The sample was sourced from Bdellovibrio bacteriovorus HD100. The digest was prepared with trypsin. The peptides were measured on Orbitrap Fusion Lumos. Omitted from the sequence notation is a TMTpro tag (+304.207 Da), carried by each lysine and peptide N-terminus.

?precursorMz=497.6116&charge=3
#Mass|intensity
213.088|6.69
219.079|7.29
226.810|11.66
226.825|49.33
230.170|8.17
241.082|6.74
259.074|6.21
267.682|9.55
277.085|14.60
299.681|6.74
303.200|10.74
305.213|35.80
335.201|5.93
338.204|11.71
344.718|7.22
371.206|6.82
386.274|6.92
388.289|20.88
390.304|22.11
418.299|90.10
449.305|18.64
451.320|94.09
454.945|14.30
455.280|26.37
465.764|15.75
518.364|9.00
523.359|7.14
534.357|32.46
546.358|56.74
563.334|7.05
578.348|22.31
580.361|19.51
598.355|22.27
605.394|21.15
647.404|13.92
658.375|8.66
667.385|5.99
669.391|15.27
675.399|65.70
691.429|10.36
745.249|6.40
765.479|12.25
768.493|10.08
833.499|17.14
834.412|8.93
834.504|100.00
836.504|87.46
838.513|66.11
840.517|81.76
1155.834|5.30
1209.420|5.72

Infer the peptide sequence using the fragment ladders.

Given a precursor m/z of 497.6116 and a charge of 3+, the neutral mass equals 1489.813 Da.

With water plus a proton (19.018) as the starting point, the y ladder from the C-terminus reads:
y1 451.320: +432.302 = K(+304.21)
y2 598.355: +147.035 = M(+15.99)
y3 669.391: +71.036 = A
Last y ion to whole peptide (MH+): 821.43 = an unresolved gap

Stepping through the b ions from the N-terminus, beginning from a proton (1.007):
b1 418.299: +417.292 = L/I with the terminal +304.21
b2 546.358: +128.059 = Q
b3 675.399: +129.041 = E

Between the cleavages of b 675.399 and y 669.391, by the precursor mass: 147.04 = M(+15.99)

LQEM(ox)AM(ox)K matches; calculated mass 1489.813 Da. Caveat: nothing in these steps tells L from I.

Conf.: 99%
Fragment ions: y(1) = 451.32, b(1) = 418.30, b(3) = 675.40, b(2) = 546.36, cleaved tag = 305.21, y(2)-CH4SO = 534.36, y(2) = 598.36, a(1) = 390.30, y(3)-CH4SO = 605.39, y(3) = 669.39, a(3) = 647.40, y(3)-CH4SO++ = 303.20, y(2)-CH4SO++ = 267.68, a(2) = 518.36, b(3)-NH3 = 658.38, y(2)++ = 299.68, y(3)++ = 335.20